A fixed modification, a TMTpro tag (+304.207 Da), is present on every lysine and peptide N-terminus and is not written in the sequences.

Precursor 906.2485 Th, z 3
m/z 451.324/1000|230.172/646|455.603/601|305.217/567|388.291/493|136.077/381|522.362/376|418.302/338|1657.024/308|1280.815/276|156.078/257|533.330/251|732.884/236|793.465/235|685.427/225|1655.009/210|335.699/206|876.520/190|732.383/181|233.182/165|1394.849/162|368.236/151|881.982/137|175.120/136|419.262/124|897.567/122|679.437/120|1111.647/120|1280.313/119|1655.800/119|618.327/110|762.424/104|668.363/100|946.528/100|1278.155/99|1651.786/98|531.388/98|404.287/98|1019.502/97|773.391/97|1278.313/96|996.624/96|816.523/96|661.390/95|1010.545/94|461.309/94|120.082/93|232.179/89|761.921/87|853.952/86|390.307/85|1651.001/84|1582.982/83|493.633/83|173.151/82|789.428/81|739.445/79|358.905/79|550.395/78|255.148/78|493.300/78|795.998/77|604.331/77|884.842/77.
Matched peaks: 451.324 is y1, 419.262 is b1, 661.390 is b3, 946.528 is b6, 305.217 is whole tag
Peptide call: NIEGIDKLTQLKK (probable, 90%)
Chemical formula: C98[13C]28H218N22[15N]8O33 | Calculated monoisotopic mass: 2715.7005 Da | Precursor mass error: +8.5 ppm | Explained intensity: 16% | Backbone bonds with an ion: 4 of 12 | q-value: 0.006 | Source protein: Protein phosphatase 1 regulatory subunit 7 (Ppp1r7, Q3UM45) | Taxon: Mus musculus | Precursor neutral mass: 2715.724 Da

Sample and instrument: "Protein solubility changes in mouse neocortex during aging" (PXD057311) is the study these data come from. The sample comes from Mus musculus. Enzyme: trypsin. Instrument: Orbitrap Exploris 480; fragmentation: HCD.